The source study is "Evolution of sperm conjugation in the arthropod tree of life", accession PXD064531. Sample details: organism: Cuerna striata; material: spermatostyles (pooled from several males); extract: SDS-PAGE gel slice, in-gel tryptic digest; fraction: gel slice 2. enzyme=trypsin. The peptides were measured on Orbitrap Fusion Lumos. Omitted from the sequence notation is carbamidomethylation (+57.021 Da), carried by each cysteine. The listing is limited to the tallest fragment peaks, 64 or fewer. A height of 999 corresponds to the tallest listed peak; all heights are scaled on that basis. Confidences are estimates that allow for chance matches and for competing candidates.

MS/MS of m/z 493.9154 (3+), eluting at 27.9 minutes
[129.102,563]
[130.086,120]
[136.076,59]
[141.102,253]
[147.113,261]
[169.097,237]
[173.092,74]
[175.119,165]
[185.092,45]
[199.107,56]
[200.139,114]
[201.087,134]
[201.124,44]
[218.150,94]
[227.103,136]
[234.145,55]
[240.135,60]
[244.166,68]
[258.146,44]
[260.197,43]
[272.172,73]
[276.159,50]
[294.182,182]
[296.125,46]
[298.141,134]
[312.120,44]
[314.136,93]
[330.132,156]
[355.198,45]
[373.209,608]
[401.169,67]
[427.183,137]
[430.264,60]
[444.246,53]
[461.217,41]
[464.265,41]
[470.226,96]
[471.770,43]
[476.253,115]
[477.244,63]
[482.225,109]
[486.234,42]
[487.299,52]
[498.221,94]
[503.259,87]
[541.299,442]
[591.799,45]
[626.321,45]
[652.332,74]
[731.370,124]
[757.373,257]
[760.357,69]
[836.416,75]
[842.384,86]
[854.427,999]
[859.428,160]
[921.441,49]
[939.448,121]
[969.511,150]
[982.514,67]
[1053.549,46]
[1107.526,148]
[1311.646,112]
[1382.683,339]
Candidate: PAEEAKPSEPAPEK [0.99]
Modifications: none
Calculated mass: 1478.7253 Da
Mass error: -0.6 ppm
Cleavages seen: 12 of 13
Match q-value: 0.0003
Measured neutral mass: 1478.724 Da
Assignments:
[129.102,563] "y1-H2O"
[130.086,120] "y1-NH3"
[136.076,59] "?"
[141.102,253] "a2"
[147.113,261] "y1"
[169.097,237] "b2"
[173.092,74] "AE-CO internal"
[175.119,165] "?"
[185.092,45] "PS internal"
[199.107,56] "EP-CO internal"
[200.139,114] "AK internal"
[201.087,134] "AE internal"
[201.124,44] "?"
[218.150,94] "?"
[227.103,136] "EP internal"
[234.145,55] "?"
[240.135,60] "?"
[244.166,68] "?"
[258.146,44] "y2-H2O"
[260.197,43] "?"
[272.172,73] "?"
[276.159,50] "y2"
[294.182,182] "?"
[296.125,46] "PSE-H2O internal"
[298.141,134] "b3"
[312.120,44] "AEE-H2O internal"
[314.136,93] "PSE internal"
[330.132,156] "AEE internal"
[355.198,45] "y3-H2O"
[373.209,608] "y3"
[401.169,67] "AEEA internal"
[427.183,137] "b4"
[430.264,60] "?"
[444.246,53] "y4"
[461.217,41] "b9-H2O++"
[464.265,41] "?"
[470.226,96] "b9++"
[471.770,43] "?"
[476.253,115] "?"
[477.244,63] "?"
[482.225,109] "PSEPA internal"
[486.234,42] "?"
[487.299,52] "?"
[498.221,94] "b5"
[503.259,87] "?"
[541.299,442] "y5"
[591.799,45] "y11++"
[626.321,45] "b6"
[652.332,74] "y6-H2O"
[731.370,124] "?"
[757.373,257] "y7"
[760.357,69] "?"
[836.416,75] "y8-H2O"
[842.384,86] "?"
[854.427,999] "y8"
[859.428,160] "?"
[921.441,49] "b9-H2O"
[939.448,121] "b9"
[969.511,150] "?"
[982.514,67] "y9"
[1053.549,46] "y10"
[1107.526,148] "b11"
[1311.646,112] "y12"
[1382.683,339] "y13"